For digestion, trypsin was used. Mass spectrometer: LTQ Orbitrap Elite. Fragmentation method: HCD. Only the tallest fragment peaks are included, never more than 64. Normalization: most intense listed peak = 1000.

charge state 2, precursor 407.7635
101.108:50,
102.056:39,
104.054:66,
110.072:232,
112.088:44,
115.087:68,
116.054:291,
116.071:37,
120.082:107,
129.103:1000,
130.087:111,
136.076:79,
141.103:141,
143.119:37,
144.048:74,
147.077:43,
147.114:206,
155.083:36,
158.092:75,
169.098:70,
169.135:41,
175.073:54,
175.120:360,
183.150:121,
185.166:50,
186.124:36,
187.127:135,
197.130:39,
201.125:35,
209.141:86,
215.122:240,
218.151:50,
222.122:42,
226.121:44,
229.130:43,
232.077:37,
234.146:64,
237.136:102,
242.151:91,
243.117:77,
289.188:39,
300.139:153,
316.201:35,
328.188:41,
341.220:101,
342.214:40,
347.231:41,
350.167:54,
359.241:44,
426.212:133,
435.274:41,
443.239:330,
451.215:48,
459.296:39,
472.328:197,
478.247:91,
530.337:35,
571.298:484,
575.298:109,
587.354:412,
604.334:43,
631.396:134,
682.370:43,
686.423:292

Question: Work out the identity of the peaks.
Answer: y1 = 175.120, y3 = 359.241, y4 = 472.328, y5 = 587.354, y6 = 686.423, y1-NH3 = 158.092, y2-NH3 = 229.130, y3-NH3 = 342.214, a1 = 101.108, internal-VDL = 328.188, immonium R-NH3 = 112.088

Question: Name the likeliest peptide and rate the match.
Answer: KVDLIAR
ID confidence: 99%
Other possibilities: none in contention